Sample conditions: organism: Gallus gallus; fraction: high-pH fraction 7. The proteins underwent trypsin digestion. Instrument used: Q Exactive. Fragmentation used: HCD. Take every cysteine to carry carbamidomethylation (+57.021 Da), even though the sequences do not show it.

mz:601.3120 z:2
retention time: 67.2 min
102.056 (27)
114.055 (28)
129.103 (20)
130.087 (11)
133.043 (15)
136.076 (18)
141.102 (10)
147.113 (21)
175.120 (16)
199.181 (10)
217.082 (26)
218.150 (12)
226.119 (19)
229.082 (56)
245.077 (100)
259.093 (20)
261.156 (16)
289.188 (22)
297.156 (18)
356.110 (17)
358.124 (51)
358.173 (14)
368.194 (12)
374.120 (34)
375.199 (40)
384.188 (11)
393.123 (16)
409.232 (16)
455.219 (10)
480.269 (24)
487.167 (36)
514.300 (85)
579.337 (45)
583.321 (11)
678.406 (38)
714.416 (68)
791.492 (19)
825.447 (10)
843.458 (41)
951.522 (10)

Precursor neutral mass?
The neutral mass is 1200.609 Da, from (m/z − 1.00728) × 2.

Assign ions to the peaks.
mz,ion
175.120,y1
409.232,y3
480.269,y4
579.337,y5
678.406,y6
791.492,y7
951.522,y8
393.123,b3-H2O
133.043,imm(C(cam))
136.076,imm(Y)

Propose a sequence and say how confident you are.
YSCLVVAPHR, probability 99%

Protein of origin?
DNA-directed RNA polymerase subunit (TWISTNB, A0A8V0XI01, Gallus gallus), residues 110 to 119.

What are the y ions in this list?
y1, y3, y4, y5, y6, y7 and y8.

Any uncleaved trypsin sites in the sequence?
Zero missed sites.